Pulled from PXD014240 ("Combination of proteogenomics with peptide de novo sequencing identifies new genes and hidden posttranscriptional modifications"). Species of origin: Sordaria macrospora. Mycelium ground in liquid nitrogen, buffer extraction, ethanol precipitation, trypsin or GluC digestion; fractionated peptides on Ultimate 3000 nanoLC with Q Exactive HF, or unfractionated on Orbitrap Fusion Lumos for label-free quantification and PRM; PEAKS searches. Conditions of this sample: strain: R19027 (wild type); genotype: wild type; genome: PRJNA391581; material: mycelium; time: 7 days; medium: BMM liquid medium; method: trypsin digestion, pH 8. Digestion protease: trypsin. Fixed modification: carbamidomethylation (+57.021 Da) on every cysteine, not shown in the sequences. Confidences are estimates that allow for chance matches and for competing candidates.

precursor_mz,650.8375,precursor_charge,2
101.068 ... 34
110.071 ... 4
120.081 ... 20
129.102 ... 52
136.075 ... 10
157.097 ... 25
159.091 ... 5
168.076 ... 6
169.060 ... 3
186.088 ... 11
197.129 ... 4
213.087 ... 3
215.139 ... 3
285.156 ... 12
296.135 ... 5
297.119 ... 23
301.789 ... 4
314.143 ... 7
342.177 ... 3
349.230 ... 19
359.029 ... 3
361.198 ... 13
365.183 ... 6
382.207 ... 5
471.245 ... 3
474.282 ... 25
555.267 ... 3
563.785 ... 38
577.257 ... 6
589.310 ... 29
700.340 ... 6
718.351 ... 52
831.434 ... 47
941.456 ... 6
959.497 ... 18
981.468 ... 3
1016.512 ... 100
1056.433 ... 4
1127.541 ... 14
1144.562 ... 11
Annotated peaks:
y8 1016.512
a2 129.102
y5 718.351
y6 831.434
y9-H2O^2 563.785
y4 589.310
y3 474.282
b2 157.097
y7 959.497
y9-NH3 1127.541
y2 361.198
b3 285.156
y9 1144.562
int(QG) 186.088
int(QGQ) 314.143
y5-H2O 700.340
Imm-W 159.091
y7-H2O^2 471.245
b4 342.177
Proposed peptide: GVQGQIEDLWR
Estimated confidence: 99%
Elemental formula: C57H89N17O18
Precursor error: +2.5 ppm
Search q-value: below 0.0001
Order taken from the database: G1-V2, W10-R11